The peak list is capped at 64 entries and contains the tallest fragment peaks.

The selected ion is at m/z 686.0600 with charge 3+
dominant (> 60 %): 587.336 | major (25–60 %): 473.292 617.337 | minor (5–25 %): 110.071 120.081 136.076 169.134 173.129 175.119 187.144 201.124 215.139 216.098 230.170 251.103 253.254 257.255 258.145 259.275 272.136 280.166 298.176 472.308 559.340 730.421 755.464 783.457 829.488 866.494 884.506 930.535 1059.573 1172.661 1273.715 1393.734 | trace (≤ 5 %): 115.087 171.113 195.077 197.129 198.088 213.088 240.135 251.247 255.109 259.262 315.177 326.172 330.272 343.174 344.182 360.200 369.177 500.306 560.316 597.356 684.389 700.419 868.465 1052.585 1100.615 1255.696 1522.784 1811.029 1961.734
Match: DK[+229.1629]NPVTIETVLGSIANR
Posterior probability: 99%
Calculated monoisotopic mass: 2055.1527 Da | Mass error: +2.7 ppm | Intensity explained: 76% | Cleavages seen: 13 of 16 | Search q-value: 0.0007 | Species: Mytilus galloprovincialis | Precursor neutral mass: 2055.158 Da | Residues whose order the peaks leave open: D1-K2, S13-I14, A15-N16
Peak assignments:
169.134: PV-CO internal
171.113: LG internal
173.129: VT-CO internal
175.119: y1
187.144: TI-CO internal
197.129: PV internal
201.124: VT internal
215.139: TI internal
230.170: cleaved tag
240.135: LGS-H2O internal
258.145: LGS internal
272.136: y2-NH3
280.166: PVT-H2O internal
298.176: PVT internal
326.172: TIE-H2O internal
343.174: y3-NH3
344.182: TIE internal
360.200: y3
472.308: K[+229.1629]N internal
473.292: b2
559.340: a3
560.316: y5
587.336: b3
617.337: y6
684.389: b4
730.421: y7
755.464: a5
783.457: b5
829.488: y8
866.494: b6-H2O
884.506: b6
930.535: y9
1059.573: y10
1172.661: y11
1255.696: y12-H2O
1273.715: y12

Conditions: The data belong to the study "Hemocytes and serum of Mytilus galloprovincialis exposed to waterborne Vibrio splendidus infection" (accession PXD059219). Organism of origin: Mytilus galloprovincialis. Sample conditions: run type: fraction series; material: hemocytes; tmt mix: 5 control and 5 Vibrio splendidus infected pools; fraction: high pH fraction 6. Proteins were cut into peptides with trypsin. What were the spectra measured on? LTQ Orbitrap Elite.